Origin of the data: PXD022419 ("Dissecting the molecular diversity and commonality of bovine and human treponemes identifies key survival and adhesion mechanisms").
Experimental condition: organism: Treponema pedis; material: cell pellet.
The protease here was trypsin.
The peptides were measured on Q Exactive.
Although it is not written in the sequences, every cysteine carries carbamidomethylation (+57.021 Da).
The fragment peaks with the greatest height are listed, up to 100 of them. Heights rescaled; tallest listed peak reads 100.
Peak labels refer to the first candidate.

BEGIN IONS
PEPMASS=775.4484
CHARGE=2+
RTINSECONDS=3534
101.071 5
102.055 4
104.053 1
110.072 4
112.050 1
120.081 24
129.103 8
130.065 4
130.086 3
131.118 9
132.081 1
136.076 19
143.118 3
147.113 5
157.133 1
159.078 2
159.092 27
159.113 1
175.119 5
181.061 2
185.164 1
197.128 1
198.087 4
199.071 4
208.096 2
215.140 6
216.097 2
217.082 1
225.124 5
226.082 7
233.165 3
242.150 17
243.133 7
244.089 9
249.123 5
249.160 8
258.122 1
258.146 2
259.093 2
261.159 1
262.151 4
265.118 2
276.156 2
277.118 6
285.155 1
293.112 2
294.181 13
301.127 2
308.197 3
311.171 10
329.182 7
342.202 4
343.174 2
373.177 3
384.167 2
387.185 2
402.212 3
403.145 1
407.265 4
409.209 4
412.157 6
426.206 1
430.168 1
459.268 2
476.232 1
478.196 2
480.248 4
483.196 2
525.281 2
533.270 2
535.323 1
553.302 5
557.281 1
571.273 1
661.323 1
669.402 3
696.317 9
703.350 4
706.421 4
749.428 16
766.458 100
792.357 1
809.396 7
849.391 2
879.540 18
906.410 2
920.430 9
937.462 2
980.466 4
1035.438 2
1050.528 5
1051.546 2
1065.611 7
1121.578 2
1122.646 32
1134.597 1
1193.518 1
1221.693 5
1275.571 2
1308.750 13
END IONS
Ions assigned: y1 +R at 175.119 | y4 +VQG at 459.268 | y6 +PI at 669.402 | y7 +P at 766.458 | y8 +I at 879.540 | y9 +W at 1065.611 | y10 +G at 1122.646 | y12 +SV at 1308.750 | b2 +LQ at 242.150 | b3 +S at 329.182 | y3-17 at 343.174 | y7-17 at 749.428 | b2-17 at 225.124 | b3-18 at 311.171 | int. QS-18 at 198.087 | int. QS at 216.097 | int. VQG at 285.155 | int. IPP at 308.197 | int. PPIV at 407.265 | int. PPIVQ at 535.323 | Imm-Q at 101.071 | Imm-W at 159.092
Rank 1: LQSVGWIPPIVQGR
P(correct): 99%
Modifications: none
Chemical formula: C72H116N20O18
Theoretical neutral mass: 1548.8776 Da
Precursor error: +3.0 ppm
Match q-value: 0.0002
Protein match: Uncharacterized protein (TPE_1130, S6A3J8)
Residues: 221-234
Neutral mass: 1548.882 Da
Order not shown by the fragments: L1-Q2, P9-I10, V11-G13
Probable second peptide in the scan: ENWALQLSEADFK, charge 2, m/z 775.88; its peaks: y1 at 147.113 | y2 at 294.181 | y3 at 409.209 | y4 at 480.248 | y6 at 696.317 | y8 at 937.462 | y10 at 1121.578